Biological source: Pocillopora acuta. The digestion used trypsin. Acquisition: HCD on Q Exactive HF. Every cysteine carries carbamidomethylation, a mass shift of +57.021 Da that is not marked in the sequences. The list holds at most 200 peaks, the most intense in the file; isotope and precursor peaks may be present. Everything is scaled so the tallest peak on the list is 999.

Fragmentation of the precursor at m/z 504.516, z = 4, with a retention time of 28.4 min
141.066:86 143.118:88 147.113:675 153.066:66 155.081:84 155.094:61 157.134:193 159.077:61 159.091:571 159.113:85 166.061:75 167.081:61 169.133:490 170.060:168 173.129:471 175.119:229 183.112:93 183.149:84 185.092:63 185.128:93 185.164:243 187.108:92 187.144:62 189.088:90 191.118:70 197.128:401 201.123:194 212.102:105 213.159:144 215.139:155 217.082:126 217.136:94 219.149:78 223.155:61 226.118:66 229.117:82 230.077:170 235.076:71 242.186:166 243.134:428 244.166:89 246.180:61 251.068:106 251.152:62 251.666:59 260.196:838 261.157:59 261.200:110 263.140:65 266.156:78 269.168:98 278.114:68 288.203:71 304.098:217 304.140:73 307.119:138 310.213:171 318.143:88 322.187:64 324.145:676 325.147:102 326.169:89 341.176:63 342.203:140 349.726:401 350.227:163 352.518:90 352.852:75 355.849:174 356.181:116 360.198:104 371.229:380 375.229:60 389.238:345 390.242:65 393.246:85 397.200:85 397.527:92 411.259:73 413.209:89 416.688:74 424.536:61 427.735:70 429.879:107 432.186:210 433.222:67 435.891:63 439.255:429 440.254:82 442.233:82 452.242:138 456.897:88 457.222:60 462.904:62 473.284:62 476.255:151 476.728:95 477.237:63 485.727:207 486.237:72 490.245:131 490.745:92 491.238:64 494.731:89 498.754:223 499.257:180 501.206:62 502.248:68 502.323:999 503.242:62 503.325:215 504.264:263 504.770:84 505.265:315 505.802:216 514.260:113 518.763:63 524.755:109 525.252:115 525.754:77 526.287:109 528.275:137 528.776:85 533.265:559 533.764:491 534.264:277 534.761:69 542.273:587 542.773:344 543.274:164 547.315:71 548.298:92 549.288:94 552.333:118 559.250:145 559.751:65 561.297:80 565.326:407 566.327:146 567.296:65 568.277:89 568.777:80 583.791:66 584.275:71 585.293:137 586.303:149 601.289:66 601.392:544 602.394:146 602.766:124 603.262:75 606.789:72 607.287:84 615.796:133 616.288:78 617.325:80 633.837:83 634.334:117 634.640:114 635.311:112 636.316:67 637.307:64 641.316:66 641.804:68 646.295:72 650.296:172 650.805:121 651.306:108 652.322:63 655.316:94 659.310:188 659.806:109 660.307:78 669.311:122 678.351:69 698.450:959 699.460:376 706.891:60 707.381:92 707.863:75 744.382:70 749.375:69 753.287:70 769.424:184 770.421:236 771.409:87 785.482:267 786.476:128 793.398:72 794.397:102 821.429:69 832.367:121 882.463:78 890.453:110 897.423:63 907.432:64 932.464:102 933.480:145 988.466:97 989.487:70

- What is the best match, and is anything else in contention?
  1) WHKIPGYNSM[Oxidation]SPVIELK: 99%

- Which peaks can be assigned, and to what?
  y1 = 147.113, internal PG = 155.081, imm. W = 159.091, internal SP-H2O = 167.081, internal PV-CO = 169.133, internal SP = 185.092, internal VI-CO = 185.164, internal PV = 197.128, internal VI = 213.159, internal IE-CO = 215.139, internal SM[Oxidation] = 235.076, y2-H2O = 242.186, internal IE = 243.134, y4 2+ = 251.666, y2 = 260.196, y2 M+1 = 261.200, internal YN = 278.114, internal PVI = 310.213, internal PGY = 318.143, b2 = 324.145, b2 M+1 = 325.147, internal VIE = 342.203, y6 2+ = 349.726, y6 2+ M+1 = 350.227, b6 2+ = 360.198, y3-H2O = 371.229, y3 = 389.238, y3 M+1 = 390.242, y7 2+ = 393.246, internal PGYN = 432.186, b7-NH3 2+ = 433.222, internal PVIE = 439.255, internal PVIE M+1 = 440.254, b3 = 452.242, b8-NH3 2+ = 490.245, b8-NH3 2+ M+1 = 490.745, b8 2+ = 498.754, b8 2+ M+1 = 499.257, y4 = 502.323, y4 M+1 = 503.325, b9-H2O 2+ = 533.265, b9-H2O 2+ M+1 = 533.764, b9-H2O 2+ M+2 = 534.264, b9-H2O 2+ M+3 = 534.761, b9 2+ = 542.273, b9 2+ M+1 = 542.773, b9 2+ M+2 = 543.274, b4-H2O = 547.315, b4-NH3 = 548.298, b4 = 565.326, b4 M+1 = 566.327, y10 2+ = 567.296, y5 = 601.392, y5 M+1 = 602.394, b10-H2O 2+ = 606.789, b10-NH3 2+ = 607.287, b10 2+ = 615.796, b11-H2O 2+ = 650.296, b11 2+ = 659.310, b11 2+ M+1 = 659.806, b11 2+ M+2 = 660.307, y6 = 698.450, y7 = 785.482, b7 = 882.463

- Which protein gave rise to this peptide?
  Uncharacterized protein (pdam_00006171, A0A3M6UTP1, Pocillopora damicornis), residues 118 to 134 (shared; other genes: 1).